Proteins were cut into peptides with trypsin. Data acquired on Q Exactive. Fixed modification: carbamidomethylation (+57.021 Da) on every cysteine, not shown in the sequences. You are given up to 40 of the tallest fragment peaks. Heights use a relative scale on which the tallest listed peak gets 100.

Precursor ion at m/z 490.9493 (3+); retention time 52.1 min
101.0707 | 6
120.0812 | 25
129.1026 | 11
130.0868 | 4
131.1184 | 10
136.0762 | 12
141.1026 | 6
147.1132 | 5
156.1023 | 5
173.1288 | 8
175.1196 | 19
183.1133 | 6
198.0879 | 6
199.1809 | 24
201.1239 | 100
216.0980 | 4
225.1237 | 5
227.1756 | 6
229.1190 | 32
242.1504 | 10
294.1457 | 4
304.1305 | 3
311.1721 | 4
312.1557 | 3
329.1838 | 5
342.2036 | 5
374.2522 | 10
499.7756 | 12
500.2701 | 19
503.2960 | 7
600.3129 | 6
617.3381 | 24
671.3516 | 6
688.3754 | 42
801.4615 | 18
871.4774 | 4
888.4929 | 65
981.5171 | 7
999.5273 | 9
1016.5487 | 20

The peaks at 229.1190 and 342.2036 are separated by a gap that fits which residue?
A gap of 113.0846 fits leucine or isoleucine (L/I), residue mass 113.0841.

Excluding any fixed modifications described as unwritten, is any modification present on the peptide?
No modifications to list.

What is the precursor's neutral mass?
1469.826 Da, obtained as 3 × (m/z − 1.00728).

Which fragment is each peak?
y1 +R at 175.1196; y3 +AK at 374.2522; y4 +E at 503.2960; y5 +N at 617.3381; y6 +A at 688.3754; y7 +L at 801.4615; y8 +S at 888.4929; y9 +Q at 1016.5487; b2 +DL at 229.1190; b3 +I at 342.2036; y5-NH3 at 600.3129; y6-NH3 at 671.3516; y9-NH3 at 999.5273; y9-H2O²⁺ at 499.7756; y9-NH3²⁺ at 500.2701; a2 at 201.1239; int. QS-H2O at 198.0879; int. LI-CO at 199.1809; int. QS at 216.0980; int. LI at 227.1756; int. IQ at 242.1504; int. IQS-H2O at 311.1721; int. IQS at 329.1838; Q immonium at 101.0707

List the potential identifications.
DLIIQSLANEAKR (99%)

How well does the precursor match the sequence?
Calculation gives m/z 490.9473, hence an error of +4.0 ppm.

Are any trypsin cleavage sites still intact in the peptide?
Yes: after K12 (1 in all).

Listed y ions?
y1, y3, y4, y5, y6, y7, y8 and y9.

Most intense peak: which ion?
Ion a2 is the peak at m/z 201.1239: the first 2 residues (DL), charge 1+, minus CO.